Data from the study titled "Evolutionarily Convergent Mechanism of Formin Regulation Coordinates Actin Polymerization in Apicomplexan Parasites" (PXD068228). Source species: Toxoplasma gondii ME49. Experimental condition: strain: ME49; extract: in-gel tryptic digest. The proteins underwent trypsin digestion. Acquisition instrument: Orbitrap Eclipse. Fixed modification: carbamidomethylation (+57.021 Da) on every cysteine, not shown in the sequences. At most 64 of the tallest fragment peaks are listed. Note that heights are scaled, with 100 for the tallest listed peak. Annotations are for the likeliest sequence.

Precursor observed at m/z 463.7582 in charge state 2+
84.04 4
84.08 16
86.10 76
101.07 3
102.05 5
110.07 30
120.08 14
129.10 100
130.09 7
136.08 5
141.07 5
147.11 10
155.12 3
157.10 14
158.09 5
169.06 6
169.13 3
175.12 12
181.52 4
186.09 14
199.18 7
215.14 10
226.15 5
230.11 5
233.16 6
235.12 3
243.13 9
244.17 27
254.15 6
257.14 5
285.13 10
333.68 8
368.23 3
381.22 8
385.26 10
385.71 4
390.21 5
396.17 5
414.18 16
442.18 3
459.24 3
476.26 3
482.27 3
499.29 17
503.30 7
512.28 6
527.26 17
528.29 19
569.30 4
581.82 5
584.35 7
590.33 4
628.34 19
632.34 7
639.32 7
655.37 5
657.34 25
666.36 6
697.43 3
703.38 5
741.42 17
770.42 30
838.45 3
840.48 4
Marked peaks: 84.04: E-18 immonium | 84.08: K-17 immonium | 86.10: L/I immonium | 102.05: E immonium | 110.07: H immonium | 120.08: F immonium | 129.10: a_2 | 130.09: y_1-17 | 147.11: y_1 | 157.10: b_2 | 215.14: internal LE-28 | 226.15: y_2-18 | 235.12: internal HP | 243.13: internal LE | 244.17: y_2 | 257.14: internal FH-28 | 285.13: internal FH | 381.22: y_3 | 385.71: y_6^2+ | 396.17: internal EFH-18 | 414.18: internal EFH | 527.26: internal LEFH | 528.29: y_4 | 639.32: y_5-18 | 657.34: y_5 | 770.42: y_6
Possible peptides:
* GVLEFHPK (prob. 0.99)
Modified residues: none
Precursor error: -0.3 ppm
Intensity explained: 66%
Bond coverage: 6 of 7
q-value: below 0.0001
Residues the ladder does not order: G1-V2